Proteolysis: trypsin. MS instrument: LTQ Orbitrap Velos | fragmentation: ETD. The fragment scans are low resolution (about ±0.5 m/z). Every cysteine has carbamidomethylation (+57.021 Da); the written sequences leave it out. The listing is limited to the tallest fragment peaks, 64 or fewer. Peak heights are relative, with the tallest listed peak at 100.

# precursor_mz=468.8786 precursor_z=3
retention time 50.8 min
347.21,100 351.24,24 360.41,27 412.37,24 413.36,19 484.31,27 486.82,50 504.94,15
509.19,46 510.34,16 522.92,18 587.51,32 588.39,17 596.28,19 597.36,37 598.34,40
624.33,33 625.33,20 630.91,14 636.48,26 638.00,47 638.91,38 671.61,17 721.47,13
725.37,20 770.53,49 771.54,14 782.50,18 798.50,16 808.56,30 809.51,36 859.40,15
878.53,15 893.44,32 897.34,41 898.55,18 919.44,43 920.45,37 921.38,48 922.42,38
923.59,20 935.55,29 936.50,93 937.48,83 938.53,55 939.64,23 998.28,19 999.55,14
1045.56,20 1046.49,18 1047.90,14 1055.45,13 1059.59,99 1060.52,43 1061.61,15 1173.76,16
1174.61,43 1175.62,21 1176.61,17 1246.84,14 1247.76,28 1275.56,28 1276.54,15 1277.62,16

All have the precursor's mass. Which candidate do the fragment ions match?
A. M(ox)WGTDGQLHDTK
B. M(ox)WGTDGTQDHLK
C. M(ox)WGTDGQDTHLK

(A)
The c and z ions that match come to 18 for A, 10 for B and 12 for C.

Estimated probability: 0.98
Annotation:
- z3, 347.21
- c9, 1059.59
- c4, 509.19
- c10, 1174.61
- z8, 897.34
- z5, 597.36
- c7, 809.51
- c5, 624.33
- c11, 1275.56
- z4, 484.31
- c2, 351.24
- z6, 725.37
- z7, 782.50
- z10, 1055.45